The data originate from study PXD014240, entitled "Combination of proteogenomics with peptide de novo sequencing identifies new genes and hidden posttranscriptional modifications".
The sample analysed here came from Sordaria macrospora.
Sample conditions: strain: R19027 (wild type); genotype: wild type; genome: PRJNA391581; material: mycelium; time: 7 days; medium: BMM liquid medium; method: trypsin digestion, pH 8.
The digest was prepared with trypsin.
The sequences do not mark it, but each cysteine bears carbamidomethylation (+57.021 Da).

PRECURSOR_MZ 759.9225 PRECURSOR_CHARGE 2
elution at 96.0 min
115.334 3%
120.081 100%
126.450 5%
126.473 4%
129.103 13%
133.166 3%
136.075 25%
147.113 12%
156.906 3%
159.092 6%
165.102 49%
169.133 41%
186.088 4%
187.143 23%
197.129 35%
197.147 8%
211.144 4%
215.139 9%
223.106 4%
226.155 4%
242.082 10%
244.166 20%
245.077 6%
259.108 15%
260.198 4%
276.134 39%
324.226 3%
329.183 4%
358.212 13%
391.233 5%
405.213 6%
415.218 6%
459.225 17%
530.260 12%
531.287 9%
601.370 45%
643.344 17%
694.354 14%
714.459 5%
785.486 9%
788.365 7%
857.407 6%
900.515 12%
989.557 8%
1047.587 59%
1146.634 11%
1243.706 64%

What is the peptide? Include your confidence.
FQPVFDALPLFPK
Probability: 99%
Other candidates: nothing close

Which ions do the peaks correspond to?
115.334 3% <?>
120.081 100% <F immonium>
126.450 5% <?>
126.473 4% <?>
129.103 13% <y(1)-H2O>
133.166 3% <?>
136.075 25% <?>
147.113 12% <y(1)>
156.906 3% <?>
159.092 6% <?>
165.102 49% <?>
169.133 41% <PV-CO internal>
186.088 4% <?>
187.143 23% <?>
197.129 35% <PV internal>
197.147 8% <?>
211.144 4% <LP internal>
215.139 9% <?>
223.106 4% <?>
226.155 4% <y(2)-H2O>
242.082 10% <?>
244.166 20% <y(2)>
245.077 6% <?>
259.108 15% <b(2)-NH3>
260.198 4% <?>
276.134 39% <b(2)>
324.226 3% <LPL internal>
329.183 4% <?>
358.212 13% <PLF internal>
391.233 5% <y(3)>
405.213 6% <?>
415.218 6% <?>
459.225 17% <PVFD internal>
530.260 12% <PVFDA internal>
531.287 9% <?>
601.370 45% <y(5)>
643.344 17% <PVFDAL internal>
694.354 14% <?>
714.459 5% <y(6)>
785.486 9% <y(7)>
788.365 7% <b(7)-NH3>
857.407 6% <?>
900.515 12% <y(8)>
989.557 8% <?>
1047.587 59% <y(9)>
1146.634 11% <?>
1243.706 64% <y(11)>